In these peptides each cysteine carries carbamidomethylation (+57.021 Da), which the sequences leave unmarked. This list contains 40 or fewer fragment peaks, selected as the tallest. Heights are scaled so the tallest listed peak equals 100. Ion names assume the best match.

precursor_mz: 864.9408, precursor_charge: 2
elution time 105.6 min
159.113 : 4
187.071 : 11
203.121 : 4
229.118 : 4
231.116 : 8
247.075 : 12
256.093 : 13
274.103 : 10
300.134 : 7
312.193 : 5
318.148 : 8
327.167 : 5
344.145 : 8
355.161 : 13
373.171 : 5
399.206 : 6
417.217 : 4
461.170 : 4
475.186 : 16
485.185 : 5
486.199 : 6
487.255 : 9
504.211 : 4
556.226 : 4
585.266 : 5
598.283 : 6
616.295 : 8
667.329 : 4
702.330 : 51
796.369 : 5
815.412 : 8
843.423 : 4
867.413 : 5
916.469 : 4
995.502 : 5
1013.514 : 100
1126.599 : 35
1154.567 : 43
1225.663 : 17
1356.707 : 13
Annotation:
| m/z | ion |
|---|---|
| 702.330 | y(6) |
| 815.412 | y(7) |
| 916.469 | y(8) |
| 1013.514 | y(9) |
| 1126.599 | y(10) |
| 1225.663 | y(11) |
| 1356.707 | y(12) |
| 187.071 | b(2) |
| 274.103 | b(3) |
| 373.171 | b(4) |
| 504.211 | b(5) |
| 995.502 | y(9)-H2O |
| 256.093 | b(3)-H2O |
| 355.161 | b(4)-H2O |
| 486.199 | b(5)-H2O |
| 585.266 | b(6)-H2O |
| 203.121 | VM-CO internal |
| 231.116 | VM internal |
| 312.193 | LPT internal |
| 318.148 | SVM internal |
| 417.217 | SVMV internal |
| 485.185 | PEEE internal |
| 556.226 | PEEEA internal |
| 667.329 | PTLPEE internal |
Leading candidate: GESVMVLPTLPEEEAK
How sure: very strong, 99%
Mods: none
Formula: C75H125N17O27S
Monoisotopic mass: 1727.8652 Da
Mass error: +1.1 ppm
Share of listed intensity explained: 70%
Source protein: Peroxiredoxin-6 (Prdx6, O35244)
Position in protein: 184-199
Protein's organism: Rattus norvegicus
Measured neutral mass: 1727.867 Da

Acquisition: organism=Rattus norvegicus. NGF-differentiated PC12 cells were lysed in 8 M urea, reduced, alkylated and digested with trypsin/Lys-C; phosphopeptides were enriched with TiO2. Nano-LC on a PepMap C18 column, 180 min gradient, Q Exactive, label-free quantification. Protein digestion was performed with trypsin. The peptides were measured on Q Exactive.